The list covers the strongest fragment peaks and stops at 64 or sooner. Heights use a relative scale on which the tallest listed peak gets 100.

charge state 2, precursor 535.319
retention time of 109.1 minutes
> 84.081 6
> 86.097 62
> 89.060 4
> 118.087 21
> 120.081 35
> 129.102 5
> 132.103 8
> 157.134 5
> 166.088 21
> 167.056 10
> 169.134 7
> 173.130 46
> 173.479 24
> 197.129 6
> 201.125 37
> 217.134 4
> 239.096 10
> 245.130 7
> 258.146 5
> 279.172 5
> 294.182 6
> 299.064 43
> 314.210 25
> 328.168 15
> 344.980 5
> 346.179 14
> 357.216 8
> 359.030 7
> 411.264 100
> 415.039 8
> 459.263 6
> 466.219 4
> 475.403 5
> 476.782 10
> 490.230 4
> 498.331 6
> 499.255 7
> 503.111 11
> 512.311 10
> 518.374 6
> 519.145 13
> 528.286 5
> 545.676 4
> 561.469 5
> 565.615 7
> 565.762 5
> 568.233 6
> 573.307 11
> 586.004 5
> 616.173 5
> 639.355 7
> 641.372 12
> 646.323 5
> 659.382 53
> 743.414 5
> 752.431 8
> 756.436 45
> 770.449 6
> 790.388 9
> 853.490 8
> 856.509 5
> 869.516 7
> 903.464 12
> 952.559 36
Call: SILPFTPPVV, probability 0.99
Modified residues: none | Formula: C53H84N10O13 | Share of listed intensity explained: 62% | Source protein: Mothers against decapentaplegic homolog 2 (SMAD2, Q15796) | Order taken from the database: S1-I2
Peaks accounted for:
- 86.097: imm L/I
- 118.087: y1
- 120.081: imm F
- 169.134: internal PV-CO
- 173.130: a2
- 197.129: internal PV
- 201.125: b2
- 217.134: internal PF-CO
- 245.130: internal PF
- 294.182: internal PPV
- 314.210: b3
- 328.168: internal PFT-H2O
- 346.179: internal PFT
- 411.264: b4
- 459.263: internal LPFT
- 512.311: y5
- 639.355: internal PFTPPV
- 641.372: b6-H2O
- 659.382: b6
- 756.436: b7
- 853.490: b8
- 869.516: y8
- 952.559: b9

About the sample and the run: Source species: Homo sapiens. Sample conditions: run type: fraction series; strain: SK-N-MC expressing HLA-A*02:01; material: cells; health: Ewing sarcoma; treatment: untreated; extract: HLA class I peptides (bb7.2 immunoprecipitation); fraction: 9. These peptides were analyzed without prior protease digestion. Recorded on Orbitrap Fusion.